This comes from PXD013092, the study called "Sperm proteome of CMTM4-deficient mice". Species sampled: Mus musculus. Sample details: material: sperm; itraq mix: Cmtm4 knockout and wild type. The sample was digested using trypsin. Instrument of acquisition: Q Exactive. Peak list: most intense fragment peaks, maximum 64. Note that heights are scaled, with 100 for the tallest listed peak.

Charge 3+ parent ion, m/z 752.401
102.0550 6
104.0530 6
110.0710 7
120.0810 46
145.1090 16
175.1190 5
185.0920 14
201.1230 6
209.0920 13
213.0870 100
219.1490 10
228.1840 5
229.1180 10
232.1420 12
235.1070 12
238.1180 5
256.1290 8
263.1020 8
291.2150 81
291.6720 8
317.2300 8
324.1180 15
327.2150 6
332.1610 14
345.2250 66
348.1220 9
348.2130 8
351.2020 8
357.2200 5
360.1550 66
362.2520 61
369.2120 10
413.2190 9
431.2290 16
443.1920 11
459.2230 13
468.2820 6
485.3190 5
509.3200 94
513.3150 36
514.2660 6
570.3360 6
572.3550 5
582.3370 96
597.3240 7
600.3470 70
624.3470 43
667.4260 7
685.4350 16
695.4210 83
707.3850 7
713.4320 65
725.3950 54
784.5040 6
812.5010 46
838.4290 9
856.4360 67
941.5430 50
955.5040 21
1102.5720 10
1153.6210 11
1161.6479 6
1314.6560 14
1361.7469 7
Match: (itraq4)-SLPASLVEPDFVMTDFAK(itraq4)
ID confidence: near certain
PTMs: an iTRAQ 4-plex tag on the N-terminus and an iTRAQ 4-plex tag on K18 | Elemental formula: C98[13C]6H163N21[15N]2O30S | Theoretical neutral mass: 2254.1799 Da | Explained intensity: 90% | Bond coverage: 15 of 17 | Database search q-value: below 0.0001 | Protein match: Ubiquitin-like modifier-activating enzyme 1 (Uba1, Q02053) | Location: 305-322 | Protein's organism: Mus musculus
Peak annotations: {"291.22": "y1", "362.25": "y2", "509.32": "y3", "624.35": "y4", "725.40": "y5", "856.44": "y6", "955.50": "y7", "1102.57": "y8", "1314.66": "y10", "232.14": "b1", "345.23": "b2", "513.32": "b4", "600.35": "b5", "713.43": "b6", "812.50": "b7", "941.54": "b8", "1153.62": "b10", "707.39": "y5-H2O", "838.43": "y6-H2O", "327.22": "b2-H2O", "582.34": "b5-H2O", "695.42": "b6-H2O", "317.23": "a2", "485.32": "a4", "572.36": "a5", "685.44": "a6", "784.50": "a7", "185.09": "int PD-CO", "201.12": "int SL", "213.09": "int PD", "229.12": "int VE", "235.11": "int DF-CO", "238.12": "int PAS-H2O", "256.13": "int PAS", "263.10": "int DF", "332.16": "int VMT", "348.12": "int MTD", "360.16": "int PDF", "369.21": "int LPAS", "459.22": "int PDFV", "468.28": "int PASLV", "597.32": "int PASLVE", "102.06": "immonium E", "104.05": "immonium M", "120.08": "immonium F", "145.11": "tag ion"}